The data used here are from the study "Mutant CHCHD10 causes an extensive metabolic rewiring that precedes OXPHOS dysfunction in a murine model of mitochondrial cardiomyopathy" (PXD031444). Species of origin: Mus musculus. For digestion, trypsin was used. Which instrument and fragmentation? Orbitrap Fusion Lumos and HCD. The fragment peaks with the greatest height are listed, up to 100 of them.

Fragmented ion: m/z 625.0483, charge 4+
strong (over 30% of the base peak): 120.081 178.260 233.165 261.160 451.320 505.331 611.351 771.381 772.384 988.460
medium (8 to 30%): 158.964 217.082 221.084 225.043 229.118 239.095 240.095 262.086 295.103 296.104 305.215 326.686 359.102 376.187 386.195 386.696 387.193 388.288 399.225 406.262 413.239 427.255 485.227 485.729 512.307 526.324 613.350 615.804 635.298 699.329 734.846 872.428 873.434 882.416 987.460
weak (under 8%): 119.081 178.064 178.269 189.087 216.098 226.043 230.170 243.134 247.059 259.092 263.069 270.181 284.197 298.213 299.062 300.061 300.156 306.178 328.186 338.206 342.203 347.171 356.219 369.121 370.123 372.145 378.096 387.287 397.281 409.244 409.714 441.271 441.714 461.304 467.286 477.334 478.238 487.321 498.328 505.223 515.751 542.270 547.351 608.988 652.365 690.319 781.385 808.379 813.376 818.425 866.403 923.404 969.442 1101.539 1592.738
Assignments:
| m/z | ion |
|---|---|
| 451.320 | y1 |
| 611.351 | y2 |
| 306.178 | y2(2+) |
| 771.381 | y3 |
| 386.195 | y3(2+) |
| 872.428 | y4 |
| 505.223 | y5(2+) |
| 635.298 | y7(2+) |
| 699.329 | y8(2+) |
| 734.846 | y9(2+) |
| 808.379 | y10(2+) |
| 923.404 | y12(2+) |
| 406.262 | b1 |
| 505.331 | b2 |
| 652.365 | b3 |
| 882.416 | b5 |
| 690.319 | y8-18(2+) |
| 487.321 | b2-18 |
| 818.425 | b5-64 |
| 477.334 | a2 |
| 347.171 | int(FAQ) |
| 378.096 | int(M(+15.99)DD) |
| 120.081 | immonium F |
| 305.215 | cleaved tag |
Candidate peptides:
#1 (+304.21)-TVM(+15.99)DDFAQFLDTC(+57.02)C(+57.02)K(+304.21), carrying a sodium ion in place of a proton (+21.982 Da) at an undetermined site	very likely
From protein: Albumin (Alb, P07724) | Protein positions: 570-584 | Protein's organism: Mus musculus | Measured neutral mass: 2496.164 Da